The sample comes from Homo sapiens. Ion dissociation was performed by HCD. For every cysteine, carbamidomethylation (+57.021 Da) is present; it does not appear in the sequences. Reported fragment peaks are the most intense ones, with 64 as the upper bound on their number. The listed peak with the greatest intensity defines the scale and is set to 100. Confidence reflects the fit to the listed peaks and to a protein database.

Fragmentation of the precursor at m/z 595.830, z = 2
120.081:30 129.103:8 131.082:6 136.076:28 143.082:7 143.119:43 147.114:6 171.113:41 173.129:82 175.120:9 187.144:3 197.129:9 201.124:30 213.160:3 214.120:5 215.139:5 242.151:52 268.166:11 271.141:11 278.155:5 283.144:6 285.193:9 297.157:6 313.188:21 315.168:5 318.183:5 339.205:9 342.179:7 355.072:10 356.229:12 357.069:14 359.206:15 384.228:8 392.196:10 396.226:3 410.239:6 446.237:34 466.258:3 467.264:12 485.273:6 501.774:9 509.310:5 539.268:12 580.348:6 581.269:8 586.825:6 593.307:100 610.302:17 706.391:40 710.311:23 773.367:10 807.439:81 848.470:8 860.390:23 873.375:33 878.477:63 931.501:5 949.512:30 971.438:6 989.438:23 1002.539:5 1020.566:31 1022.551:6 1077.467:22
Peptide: GIAAATIFSPSR (confident, 99%)
PTMs: none
Chemical formula: C53H87N15O16
Matched intensity: 58%
Neutral mass: 1189.645 Da
Residues the ladder does not order: G1-I2, P10-S11
What each peak is:
mz,ion
175.120,y1
359.206,y3
446.237,y4
593.307,y5
706.391,y6
807.439,y7
878.477,y8
949.512,y9
171.113,b2
242.151,b3
313.188,b4
384.228,b5
485.273,b6
342.179,y3-NH3
931.501,y9-H2O
466.258,y9-H2O^2
1002.539,y10-H2O
501.774,y10-H2O^2
467.264,b6-H2O
580.348,b7-H2O
143.119,a2
285.193,a4
356.229,a5
586.825,p-H2O^2
143.082,int(AA)
187.144,int(TI-CO)
197.129,int(TI-H2O)
214.120,int(AAA)
215.139,int(TI)
315.168,int(AAAT)
120.081,immonium F